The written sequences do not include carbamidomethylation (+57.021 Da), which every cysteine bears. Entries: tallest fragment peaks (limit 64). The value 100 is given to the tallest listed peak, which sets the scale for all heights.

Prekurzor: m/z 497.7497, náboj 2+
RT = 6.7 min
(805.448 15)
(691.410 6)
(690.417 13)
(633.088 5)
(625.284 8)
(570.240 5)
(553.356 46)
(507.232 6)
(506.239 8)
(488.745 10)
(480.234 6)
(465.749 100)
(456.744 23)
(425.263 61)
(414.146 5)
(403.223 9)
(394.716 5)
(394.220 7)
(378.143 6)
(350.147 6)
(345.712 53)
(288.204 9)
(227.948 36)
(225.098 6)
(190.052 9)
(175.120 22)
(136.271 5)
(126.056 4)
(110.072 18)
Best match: (ac)-M(ox)DHKHLR (99%)
Mods: acetylation on the N-terminus and oxidation on M1
Theoretical neutral mass: 993.4814 Da
Intensity explained: 78%
Protein's organism: Heterocephalus glaber
Fragment ions: 110.072 imm(H); 175.120 y1; 190.052 b1; 288.204 y2; 345.712 y5++; 378.143 b3-CH4SO; 394.220 y6-H2O++; 394.716 y6-NH3++; 403.223 y6++; 414.146 a3; 425.263 y3; 465.749 parent-CH4SO++; 488.745 parent-H2O++; 506.239 b4-CH4SO; 553.356 y4; 570.240 b4; 690.417 y5; 805.448 y6

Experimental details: Species in the dataset: Mus musculus and Heterocephalus glaber. Experimental condition: extract: in-gel tryptic digest. The protease here was trypsin. MS/MS on Orbitrap Exploris 480, fragmentation by HCD.